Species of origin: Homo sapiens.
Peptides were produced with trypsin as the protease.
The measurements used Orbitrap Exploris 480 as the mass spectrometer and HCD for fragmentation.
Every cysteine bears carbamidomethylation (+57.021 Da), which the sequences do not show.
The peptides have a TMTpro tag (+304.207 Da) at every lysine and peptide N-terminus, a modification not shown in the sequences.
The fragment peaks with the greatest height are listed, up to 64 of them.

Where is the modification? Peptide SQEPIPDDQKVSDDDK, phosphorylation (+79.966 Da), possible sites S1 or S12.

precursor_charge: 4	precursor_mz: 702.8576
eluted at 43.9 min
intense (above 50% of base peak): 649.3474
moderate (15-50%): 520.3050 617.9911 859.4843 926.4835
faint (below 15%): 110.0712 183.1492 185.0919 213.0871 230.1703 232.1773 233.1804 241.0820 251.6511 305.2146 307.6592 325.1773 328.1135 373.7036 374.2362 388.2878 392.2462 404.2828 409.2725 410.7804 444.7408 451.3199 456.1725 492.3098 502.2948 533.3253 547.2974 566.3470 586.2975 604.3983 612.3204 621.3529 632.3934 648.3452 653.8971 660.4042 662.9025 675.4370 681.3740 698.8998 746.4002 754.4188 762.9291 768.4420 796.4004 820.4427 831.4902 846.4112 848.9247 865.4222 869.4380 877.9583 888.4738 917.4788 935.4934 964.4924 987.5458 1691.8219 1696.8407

The ions b2+ at 520.3050, b3+ at 649.3474 and b5+ at 859.4843 fit S12 and not S1. The modified site is S12, giving SQEPIPDDQKVS(+79.97)DDDK.

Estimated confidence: confident
Fragment ions: 451.32: y1+ +K, 566.35: y2+ +D, 681.37: y3+ +D, 796.40: y4+ +D, 869.44: y9++, 392.25: b1+ +S, 520.31: b2+ +Q, 649.35: b3+ +E, 746.40: b4+ +P, 859.48: b5+ +I, 865.42: y5-H3PO4+, 964.49: y6-H3PO4+, 698.90: y7-H3PO4++, 762.93: y8-H3PO4++, 820.44: y9-H3PO4++, 877.96: y10-H3PO4++, 926.48: y11-H3PO4++, 502.29: b2-H2O+, 492.31: a2+, 621.35: a3+, 831.49: a5+, 185.09: int. PD-CO, 213.09: int. PD, 328.11: int. PDD, 456.17: int. PDDQ, 888.47: int. PDDQK, 987.55: int. PDDQKV, 305.21: tag ion